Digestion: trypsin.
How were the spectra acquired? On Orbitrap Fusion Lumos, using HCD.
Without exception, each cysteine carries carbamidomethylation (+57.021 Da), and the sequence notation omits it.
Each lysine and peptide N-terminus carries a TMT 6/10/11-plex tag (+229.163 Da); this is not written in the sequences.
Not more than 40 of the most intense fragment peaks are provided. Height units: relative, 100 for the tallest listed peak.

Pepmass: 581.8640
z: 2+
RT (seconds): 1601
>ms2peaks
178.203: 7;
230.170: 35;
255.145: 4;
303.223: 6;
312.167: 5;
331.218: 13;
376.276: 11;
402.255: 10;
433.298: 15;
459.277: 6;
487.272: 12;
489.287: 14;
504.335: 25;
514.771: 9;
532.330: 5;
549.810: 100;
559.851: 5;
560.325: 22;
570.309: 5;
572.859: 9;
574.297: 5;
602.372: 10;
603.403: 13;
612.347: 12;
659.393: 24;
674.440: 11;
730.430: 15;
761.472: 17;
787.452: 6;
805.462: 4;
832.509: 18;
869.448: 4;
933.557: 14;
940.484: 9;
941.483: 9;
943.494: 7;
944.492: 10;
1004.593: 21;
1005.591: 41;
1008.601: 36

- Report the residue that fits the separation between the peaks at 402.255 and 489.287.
  The gap comes to 87.032. The residue that fits is serine (S), residue mass 87.032.

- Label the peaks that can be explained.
  y1+ +K = 376.276; y2+ +G = 433.298; y3+ +A = 504.335; y4+ +V = 603.403; y5+ +A = 674.440; y6+ +S = 761.472; y7+ +A = 832.509; b1+ +T = 331.218; b2+ +A = 402.255; b3+ +S = 489.287; b4+ +A = 560.325; b5+ +V = 659.393; b6+ +A = 730.430; b7+ +G = 787.452; a1+ = 303.223; a4+ = 532.330; p-H2O++ = 572.859; cleaved tag = 230.170

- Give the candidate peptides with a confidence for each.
  TASAVAGK - secure, 99%

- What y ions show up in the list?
  y1, y2, y3, y4, y5, y6 and y7.